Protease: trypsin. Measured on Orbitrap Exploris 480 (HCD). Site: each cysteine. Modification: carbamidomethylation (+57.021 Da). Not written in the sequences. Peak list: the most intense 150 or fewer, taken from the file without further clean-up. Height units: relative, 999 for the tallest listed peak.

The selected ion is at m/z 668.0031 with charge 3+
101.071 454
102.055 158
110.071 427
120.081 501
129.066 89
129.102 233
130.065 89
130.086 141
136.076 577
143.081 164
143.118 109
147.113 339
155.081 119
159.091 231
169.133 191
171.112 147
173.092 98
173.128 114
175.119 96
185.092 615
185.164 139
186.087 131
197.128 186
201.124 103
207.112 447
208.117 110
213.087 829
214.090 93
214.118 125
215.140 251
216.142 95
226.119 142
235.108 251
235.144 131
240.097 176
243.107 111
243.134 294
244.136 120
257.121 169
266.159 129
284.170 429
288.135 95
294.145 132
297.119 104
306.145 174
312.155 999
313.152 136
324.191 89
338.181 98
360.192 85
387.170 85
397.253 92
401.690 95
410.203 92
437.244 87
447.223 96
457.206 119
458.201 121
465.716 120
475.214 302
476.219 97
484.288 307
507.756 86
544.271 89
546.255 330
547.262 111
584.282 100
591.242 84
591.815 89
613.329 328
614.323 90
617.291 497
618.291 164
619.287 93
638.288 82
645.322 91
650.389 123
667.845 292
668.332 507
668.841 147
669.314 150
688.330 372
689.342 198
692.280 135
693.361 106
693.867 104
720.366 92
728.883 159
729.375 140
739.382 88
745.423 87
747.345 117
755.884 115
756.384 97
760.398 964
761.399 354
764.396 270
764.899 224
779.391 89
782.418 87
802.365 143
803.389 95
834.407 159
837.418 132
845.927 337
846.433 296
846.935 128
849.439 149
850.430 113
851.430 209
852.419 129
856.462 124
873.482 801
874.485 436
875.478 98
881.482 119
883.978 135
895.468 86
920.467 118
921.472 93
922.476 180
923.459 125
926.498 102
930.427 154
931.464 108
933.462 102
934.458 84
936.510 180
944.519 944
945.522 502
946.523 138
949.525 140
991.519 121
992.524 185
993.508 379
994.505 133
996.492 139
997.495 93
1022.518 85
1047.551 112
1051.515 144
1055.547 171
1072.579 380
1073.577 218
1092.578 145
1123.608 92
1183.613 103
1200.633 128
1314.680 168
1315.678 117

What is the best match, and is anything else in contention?
DPVYAAANQQALFESLHK (prob. 90%) / PDVYAAANQQALFESLHK (prob. 5%)
Two adjacent residues could be the other way round.

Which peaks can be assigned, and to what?
* 312.155 = b3
* 760.398 = y6
* 944.519 = y8
* 213.087 = b2
* 873.482 = y7
* 185.092 = a2
* 136.076 = imm Y
* 945.522 = y8 isotope
* 120.081 = imm F
* 617.291 = b6
* 101.071 = imm Q
* 207.112 = internal-YA-CO
* 874.485 = y7 isotope
* 284.170 = y2
* 110.071 = imm H
* 1072.579 = y9
* 688.330 = b7
* 761.399 = y6 isotope
* 147.113 = y1
* 845.927 = y15^2+
* 546.255 = b5
* 613.329 = y5
* 484.288 = y4
* 475.214 = b4
* 846.433 = y15^2+ isotope
* 764.396 = y14^2+
* 235.108 = internal-YA
* 129.102 = y1-H2O
* 764.899 = y14^2+ isotope
* 1073.577 = y9 isotope
* 169.133 = internal-PV-CO
* 197.128 = internal-PV
* 306.145 = internal-YAA
* 1055.547 = y9-NH3
* 1314.680 = y11
* 143.081 = internal-AA
* 618.291 = b6 isotope
* 728.883 = y13^2+
* 102.055 = imm E
* 930.427 = b9
* 802.365 = b8
* 130.086 = y1-NH3
* 946.523 = y8 2nd isotope
* 294.145 = b3-H2O
* 837.418 = y15-NH3^2+
* 186.087 = internal-AN
* 266.159 = y2-H2O
* 846.935 = y15^2+ 2nd isotope
* 1200.633 = y10
* 214.118 = internal-AAA
* 856.462 = y7-NH3
* 457.206 = b4-H2O
* 1315.678 = y11 isotope
* 755.884 = y14-NH3^2+
* 173.128 = internal-SL-CO
* 547.262 = b5 isotope
* 243.107 = internal-NQ
* 208.117 = internal-YA-CO isotope
* 693.361 = y12^2+
* 693.867 = y12^2+ isotope
* 201.124 = internal-SL
* 1183.613 = y10-NH3
* 338.181 = internal-SLH
* 756.384 = y14-NH3^2+ isotope
* 476.219 = b4 isotope
* 447.223 = a4
* 214.090 = b2 isotope
* 720.366 = y13-NH3^2+
* 397.253 = y3
* 591.815 = y10-H2O^2+
* 437.244 = y7^2+
* 895.468 = y16^2+
* 360.192 = internal-PVY

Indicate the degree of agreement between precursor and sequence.
theoretical_mz=668.0058; error=-4.1 ppm.

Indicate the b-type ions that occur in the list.
b2, b3, b4, b5, b6, b7, b8 and b9.

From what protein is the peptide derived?
Alpha/beta hydrolase (RL2514, Q1MGC1, Rhizobium johnstonii), residues 248 to 265; the same sequence is also encoded elsewhere (other genes: 4).